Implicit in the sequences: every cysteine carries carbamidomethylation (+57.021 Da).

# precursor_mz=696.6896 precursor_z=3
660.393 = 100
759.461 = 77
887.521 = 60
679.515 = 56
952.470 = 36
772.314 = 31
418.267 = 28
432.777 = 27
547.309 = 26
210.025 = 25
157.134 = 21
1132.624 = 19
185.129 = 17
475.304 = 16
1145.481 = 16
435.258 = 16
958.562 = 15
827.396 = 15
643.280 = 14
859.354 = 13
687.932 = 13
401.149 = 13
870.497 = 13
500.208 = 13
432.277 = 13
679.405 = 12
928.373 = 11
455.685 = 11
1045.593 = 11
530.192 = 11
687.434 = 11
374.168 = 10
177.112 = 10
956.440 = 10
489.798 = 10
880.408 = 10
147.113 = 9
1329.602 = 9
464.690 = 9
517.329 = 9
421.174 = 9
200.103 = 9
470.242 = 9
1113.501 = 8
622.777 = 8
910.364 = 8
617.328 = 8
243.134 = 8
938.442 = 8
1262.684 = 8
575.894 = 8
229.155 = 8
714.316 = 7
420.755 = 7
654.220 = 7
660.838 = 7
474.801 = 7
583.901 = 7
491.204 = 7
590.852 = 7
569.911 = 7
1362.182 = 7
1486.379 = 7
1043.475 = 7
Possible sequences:
1. LAPGMDELESSAQVLETGIK [99%]
Modified residues: none
Formula: C89H150N22O33S
Error: +0.6 ppm
Share of listed intensity explained: 55%
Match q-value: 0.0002
Protein: ATP synthase subunit beta (atpD, Q3ZZT7)
Protein positions: 113-132
Species: Dehalococcoides mccartyi
Order taken from the database: L1-A2, P3-M5, D6-E7, T17-I19
Identified fragments:
ion	m/z
y1	147.11
a2	157.13
b2	185.13
internal-AQ	200.10
internal-EL	243.13
internal-SSAQ	374.17
internal-PGMD	401.15
y4	418.27
y8-H2O(2+)	435.26
b5	470.24
internal-PGMDE	530.19
y5	547.31
internal-PGMDEL	643.28
y6	660.39
b7	714.32
y7	759.46
b8	827.40
y8-NH3	870.50
y8	887.52
y18(2+)	952.47
b9	956.44
y9	958.56
b10	1043.48
y10	1045.59
y11	1132.62
b13	1329.60

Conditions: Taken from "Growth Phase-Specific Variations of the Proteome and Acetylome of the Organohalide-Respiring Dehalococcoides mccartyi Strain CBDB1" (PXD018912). The biological source of the sample is Dehalococcoides mccartyi CBDB1. Experimental condition: strain: CBDB1; material: cells; medium: carbonate-buffered synthetic medium with acetate, hydrogen and 1,2,3-trichlorobenzene. Digestion was done with trypsin.